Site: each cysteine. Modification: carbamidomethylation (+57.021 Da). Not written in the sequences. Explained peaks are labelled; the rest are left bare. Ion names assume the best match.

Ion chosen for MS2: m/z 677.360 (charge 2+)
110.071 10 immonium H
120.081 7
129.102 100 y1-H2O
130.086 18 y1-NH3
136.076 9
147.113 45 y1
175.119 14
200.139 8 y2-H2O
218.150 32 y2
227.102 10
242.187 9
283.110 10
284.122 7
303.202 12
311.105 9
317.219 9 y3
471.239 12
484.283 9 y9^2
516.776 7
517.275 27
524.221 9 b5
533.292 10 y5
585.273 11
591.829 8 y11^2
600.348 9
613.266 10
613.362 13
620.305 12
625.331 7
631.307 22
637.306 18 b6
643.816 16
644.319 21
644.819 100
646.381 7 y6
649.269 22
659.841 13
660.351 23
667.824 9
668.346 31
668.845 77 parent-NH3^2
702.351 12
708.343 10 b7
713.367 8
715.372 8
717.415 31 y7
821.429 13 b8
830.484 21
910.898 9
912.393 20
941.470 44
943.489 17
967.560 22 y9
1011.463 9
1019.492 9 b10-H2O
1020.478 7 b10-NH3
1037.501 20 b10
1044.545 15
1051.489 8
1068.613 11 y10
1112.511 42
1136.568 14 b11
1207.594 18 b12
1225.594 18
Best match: NGNTHLALSEVAK (prob. 0.99)
Modifications: none; Matched intensity: 43%; Neutral mass: 1352.705 Da; Order not fixed by the main ion series: N1-G2, S9-E10

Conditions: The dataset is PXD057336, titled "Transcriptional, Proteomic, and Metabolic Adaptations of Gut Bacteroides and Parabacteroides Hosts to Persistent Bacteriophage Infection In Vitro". enzyme=trypsin. The measurements used Orbitrap Exploris 480 as the mass spectrometer and HCD for fragmentation.